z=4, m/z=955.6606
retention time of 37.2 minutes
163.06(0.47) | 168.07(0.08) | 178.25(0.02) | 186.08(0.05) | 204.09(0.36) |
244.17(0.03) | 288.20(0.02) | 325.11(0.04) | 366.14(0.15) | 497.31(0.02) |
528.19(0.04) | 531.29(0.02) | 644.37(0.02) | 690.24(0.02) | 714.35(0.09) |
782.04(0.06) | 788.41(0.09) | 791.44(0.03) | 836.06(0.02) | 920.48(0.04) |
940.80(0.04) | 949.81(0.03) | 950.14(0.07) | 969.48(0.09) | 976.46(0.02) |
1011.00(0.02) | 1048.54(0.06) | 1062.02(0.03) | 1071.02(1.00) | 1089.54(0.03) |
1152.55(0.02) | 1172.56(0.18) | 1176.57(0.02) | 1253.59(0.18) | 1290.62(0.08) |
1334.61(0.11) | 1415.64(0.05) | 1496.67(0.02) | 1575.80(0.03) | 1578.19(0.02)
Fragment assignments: none made
Proposed sequence: unassigned

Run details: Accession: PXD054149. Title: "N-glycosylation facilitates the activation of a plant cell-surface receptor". This one is from Arabidopsis thaliana. Experimental condition: material: seedlings, MIK2-HA gel band; genotype: 35S::MIK2-HA overexpression; time: 2 weeks; medium: 1/2 MS plates; extract: anti-HA immunoprecipitation, in-gel trypsin digest. The proteins had been digested by trypsin. Instrument: Orbitrap Fusion Lumos, HCD.